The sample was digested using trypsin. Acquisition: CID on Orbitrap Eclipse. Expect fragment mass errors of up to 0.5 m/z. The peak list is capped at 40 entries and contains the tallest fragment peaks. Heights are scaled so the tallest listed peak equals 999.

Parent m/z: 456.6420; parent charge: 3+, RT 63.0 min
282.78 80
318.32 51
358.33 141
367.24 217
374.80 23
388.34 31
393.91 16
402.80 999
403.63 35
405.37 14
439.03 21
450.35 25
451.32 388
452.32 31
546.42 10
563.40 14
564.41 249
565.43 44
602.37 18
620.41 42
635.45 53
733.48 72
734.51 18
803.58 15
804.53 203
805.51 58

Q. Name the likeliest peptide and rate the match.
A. [TMTpro]-TITIALK[TMTpro] (confidence 90%); [TMTpro]-TLTLAIK[TMTpro] (confidence 5%)

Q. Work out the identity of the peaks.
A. 282.78 = y2++; 318.32 = y3++; 358.33 = b4-H2O++; 367.24 = b4++; 374.80 = y4++; 402.80 = b5++; 450.35 = b6-H2O++; 451.32 = y1; 452.32 = y1 isotope; 564.41 = y2; 565.43 = y2 isotope; 620.41 = b3; 635.45 = y3; 733.48 = b4; 734.51 = b4 isotope; 804.53 = b5; 805.51 = b5 isotope